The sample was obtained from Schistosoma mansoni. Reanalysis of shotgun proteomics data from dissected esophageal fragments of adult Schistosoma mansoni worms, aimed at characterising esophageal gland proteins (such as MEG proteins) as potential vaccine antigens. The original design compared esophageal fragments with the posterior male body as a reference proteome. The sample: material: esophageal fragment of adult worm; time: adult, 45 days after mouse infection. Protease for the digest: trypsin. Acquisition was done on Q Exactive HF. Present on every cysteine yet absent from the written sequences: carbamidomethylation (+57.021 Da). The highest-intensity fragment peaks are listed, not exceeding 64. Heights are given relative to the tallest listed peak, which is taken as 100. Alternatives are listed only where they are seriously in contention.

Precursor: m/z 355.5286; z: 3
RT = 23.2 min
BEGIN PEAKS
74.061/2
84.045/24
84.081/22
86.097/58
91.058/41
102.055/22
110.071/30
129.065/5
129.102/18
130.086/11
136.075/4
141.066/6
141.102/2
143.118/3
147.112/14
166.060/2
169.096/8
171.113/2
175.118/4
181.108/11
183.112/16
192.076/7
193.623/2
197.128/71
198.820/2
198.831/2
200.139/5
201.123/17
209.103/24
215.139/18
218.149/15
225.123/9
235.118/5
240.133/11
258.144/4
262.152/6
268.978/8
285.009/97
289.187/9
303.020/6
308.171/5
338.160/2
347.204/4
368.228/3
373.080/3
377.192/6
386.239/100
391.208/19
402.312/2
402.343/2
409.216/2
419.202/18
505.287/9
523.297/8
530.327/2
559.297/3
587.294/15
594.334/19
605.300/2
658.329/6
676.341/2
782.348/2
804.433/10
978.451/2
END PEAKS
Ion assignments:
m/z 74.06: y1²⁺
m/z 84.05: imm(E-H2O)
m/z 84.08: imm(K-NH3)
m/z 86.10: imm(L/I)
m/z 102.06: a1
m/z 110.07: imm(H)
m/z 129.10: y1-H2O
m/z 130.09: y1-NH3
m/z 141.10: internal PA-CO
m/z 143.12: internal VA-CO
m/z 147.11: y1
m/z 169.10: internal PA
m/z 171.11: internal VA
m/z 181.11: internal AH-CO
m/z 193.62: y4²⁺
m/z 200.14: y2-H2O
m/z 201.12: y2-NH3
m/z 209.10: internal AH
m/z 215.14: a2
m/z 218.15: y2
m/z 225.12: b2-H2O
m/z 235.12: internal HP
m/z 240.13: internal PAA
m/z 262.15: y5²⁺
m/z 289.19: y3
m/z 308.17: internal VAH
m/z 347.20: y7²⁺
m/z 368.23: y4-H2O
m/z 377.19: internal AHPA
m/z 386.24: y4
m/z 523.30: y5
m/z 594.33: y6
m/z 804.43: y8-H2O
Top hit: ELEVAHPAAK 99%
Modifications: none; Elemental formula: C47H77N13O15; Calculated monoisotopic mass: 1063.5662 Da; Share of listed intensity explained: 58%; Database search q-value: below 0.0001; Protein: T-complex protein 1 subunit theta (G4VPS5); Protein positions: 75-84; Protein's organism: Schistosoma mansoni; Neutral mass: 1063.564 Da; Stretches of unproven order: E1-E3